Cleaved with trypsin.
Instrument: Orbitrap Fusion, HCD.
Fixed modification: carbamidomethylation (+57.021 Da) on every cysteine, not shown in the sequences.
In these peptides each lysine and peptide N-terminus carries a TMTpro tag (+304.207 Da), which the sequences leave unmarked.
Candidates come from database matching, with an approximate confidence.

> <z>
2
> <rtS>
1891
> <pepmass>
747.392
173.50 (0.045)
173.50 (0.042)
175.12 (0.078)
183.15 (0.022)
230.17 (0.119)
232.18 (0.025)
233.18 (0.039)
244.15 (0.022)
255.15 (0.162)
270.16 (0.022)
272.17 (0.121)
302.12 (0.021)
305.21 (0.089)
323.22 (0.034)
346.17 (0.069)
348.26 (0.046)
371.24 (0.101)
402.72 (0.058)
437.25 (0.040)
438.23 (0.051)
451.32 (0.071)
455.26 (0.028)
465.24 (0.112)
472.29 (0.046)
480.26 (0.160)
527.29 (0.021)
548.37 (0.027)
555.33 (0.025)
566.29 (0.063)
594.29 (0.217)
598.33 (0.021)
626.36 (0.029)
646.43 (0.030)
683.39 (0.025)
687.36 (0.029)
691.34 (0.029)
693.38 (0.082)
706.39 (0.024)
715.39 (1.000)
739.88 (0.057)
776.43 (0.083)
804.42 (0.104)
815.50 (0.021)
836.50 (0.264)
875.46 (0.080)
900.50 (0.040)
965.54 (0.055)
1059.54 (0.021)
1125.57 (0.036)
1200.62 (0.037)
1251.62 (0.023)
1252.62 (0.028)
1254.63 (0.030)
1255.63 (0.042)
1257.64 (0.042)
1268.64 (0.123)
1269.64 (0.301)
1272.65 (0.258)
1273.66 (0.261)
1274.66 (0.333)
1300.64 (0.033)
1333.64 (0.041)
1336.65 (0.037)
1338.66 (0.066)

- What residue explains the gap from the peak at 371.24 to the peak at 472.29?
  For a gap of 101.05, the match is threonine (T), with residue mass 101.05.

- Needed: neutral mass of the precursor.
  Subtract 1.00728 from the m/z and multiply the result by 2: 1492.769 Da.

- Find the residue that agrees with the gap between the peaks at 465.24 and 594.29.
  It works out to 129.05, which fits glutamate (E) (residue mass 129.04).

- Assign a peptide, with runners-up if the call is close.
  1. CEPIAM[Oxidation]TVPR [99%]

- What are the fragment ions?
  175.12: y1, 255.15: y2-NH3, 272.17: y2, 305.21: intact tag, 371.24: y3, 437.25: a1, 455.26: y4-NH3, 465.24: b1, 472.29: y4, 555.33: y5-CH4SO, 566.29: a2, 594.29: b2, 626.36: y6-CH4SO, 691.34: b3, 715.39: parent-CH4SO^2+, 776.43: a4, 804.42: b4, 836.50: y8-CH4SO, 875.46: b5, 900.50: y8, 965.54: y9-CH4SO, 1059.54: b7-CH4SO

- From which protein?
  Coronin-1A (Coro1a, Q91ZN1), residues 345 to 354.

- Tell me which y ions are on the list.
  y1, y2, y3, y4 and y8.

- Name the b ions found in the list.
  b1, b2, b3, b4 and b5.